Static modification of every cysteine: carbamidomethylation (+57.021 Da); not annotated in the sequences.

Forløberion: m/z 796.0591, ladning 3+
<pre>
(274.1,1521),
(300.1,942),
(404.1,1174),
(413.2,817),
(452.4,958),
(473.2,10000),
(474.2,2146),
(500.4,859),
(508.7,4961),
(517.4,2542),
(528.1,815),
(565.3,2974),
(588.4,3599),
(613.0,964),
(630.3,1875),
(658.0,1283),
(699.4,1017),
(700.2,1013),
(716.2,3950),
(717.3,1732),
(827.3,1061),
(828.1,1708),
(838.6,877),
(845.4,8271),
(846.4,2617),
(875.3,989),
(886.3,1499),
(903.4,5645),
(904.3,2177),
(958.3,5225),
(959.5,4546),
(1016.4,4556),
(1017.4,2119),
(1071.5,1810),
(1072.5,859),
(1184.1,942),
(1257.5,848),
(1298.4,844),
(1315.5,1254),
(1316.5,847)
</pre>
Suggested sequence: ICDQISDAILDALLEQDPNSR - 99%
PTMs: only the fixed ones | Formula: C99H164N28O38S | Share of listed intensity explained: 75% | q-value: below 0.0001 | Species: Filifactor alocis | Order taken from the database: I1-C2, D3-I5, S6-A8, D11-A12, P18-R21
Labelled peaks:
473.2: y4
588.4: y5
716.2: y6
845.4: y7
958.3: y8
1071.5: y9
1257.5: y11
274.1: b2
630.3: b5
903.4: b8
452.4: b8²⁺
1016.4: b9
508.7: b9²⁺
565.3: b10²⁺
1315.5: b12
886.3: b8-NH3
875.3: a8
474.2: y4 iso1
846.4: y7 iso1
904.3: b8 iso1
1017.4: b9 iso1
1072.5: y9 iso1
1316.5: b12 iso1

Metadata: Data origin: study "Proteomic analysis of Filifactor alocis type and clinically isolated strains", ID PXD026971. Species sampled: Filifactor alocis. Sample details: material: cells; medium: fastidious anaerobe agar; time: 3 days; extract: tryptic digest (PreOmics iST). The digesting enzyme was trypsin. Peptides were fragmented with HCD and the spectra were recorded on Orbitrap Fusion. The fragment scans are low resolution (about ±0.5 m/z).